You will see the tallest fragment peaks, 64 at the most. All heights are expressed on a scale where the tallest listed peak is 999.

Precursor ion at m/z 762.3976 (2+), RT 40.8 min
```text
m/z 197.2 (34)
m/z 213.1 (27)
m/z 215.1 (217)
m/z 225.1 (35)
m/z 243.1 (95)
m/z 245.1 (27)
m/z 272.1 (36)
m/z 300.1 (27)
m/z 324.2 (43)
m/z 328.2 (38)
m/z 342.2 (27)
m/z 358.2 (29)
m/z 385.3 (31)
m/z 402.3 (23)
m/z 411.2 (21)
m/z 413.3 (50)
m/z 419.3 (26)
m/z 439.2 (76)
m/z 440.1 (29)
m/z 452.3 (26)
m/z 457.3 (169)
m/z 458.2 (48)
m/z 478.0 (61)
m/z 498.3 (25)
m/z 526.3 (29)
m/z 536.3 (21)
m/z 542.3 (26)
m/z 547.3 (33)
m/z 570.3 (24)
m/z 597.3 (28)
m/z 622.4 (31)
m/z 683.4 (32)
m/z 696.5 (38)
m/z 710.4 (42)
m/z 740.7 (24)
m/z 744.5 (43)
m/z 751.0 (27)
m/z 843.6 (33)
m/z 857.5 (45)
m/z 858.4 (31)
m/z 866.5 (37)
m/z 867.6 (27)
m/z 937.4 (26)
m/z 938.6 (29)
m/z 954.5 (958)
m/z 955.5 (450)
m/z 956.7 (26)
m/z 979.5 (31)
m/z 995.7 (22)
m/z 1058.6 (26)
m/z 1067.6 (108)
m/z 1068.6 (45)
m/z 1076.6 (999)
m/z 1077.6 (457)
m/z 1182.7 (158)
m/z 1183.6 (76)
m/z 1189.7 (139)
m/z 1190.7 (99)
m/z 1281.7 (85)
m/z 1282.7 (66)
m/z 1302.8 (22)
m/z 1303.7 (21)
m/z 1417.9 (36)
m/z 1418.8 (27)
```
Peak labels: {"272.1": "y2", "419.3": "y3", "547.3": "y4", "710.4": "y5", "857.5": "y6", "954.5": "y7", "1067.6": "y8", "1182.7": "y9", "1281.7": "y10", "243.1": "b2", "342.2": "b3", "457.3": "b4", "570.3": "b5", "402.3": "y3-NH3", "225.1": "b2-H2O", "324.2": "b3-H2O", "439.2": "b4-H2O", "215.1": "a2", "542.3": "a5", "440.1": "b4-H2O 13C", "458.2": "b4 13C", "858.4": "y6 13C", "955.5": "y7 13C", "1068.6": "y8 13C", "1183.6": "y9 13C", "1282.7": "y10 13C"}
Peptide candidates:
- EIVDIPFYQFPR (0.99)
PTMs: none; Calculated mass: 1522.7820 Da; Explained intensity: 52%; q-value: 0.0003; Order not fixed by the main ion series: E1-I2, P11-R12

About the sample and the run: Recorded for this sample: organism: enrichment culture (Acetobacterium wieringae and Comamonas sp.); material: cells; medium: H2/bicarbonate minimal medium; treatment: isoprene; time: 10 days. The proteins had been digested by trypsin. Mass spectrometer Orbitrap Fusion Lumos, fragmentation HCD. MS2 resolution: low (0.5 m/z tolerance).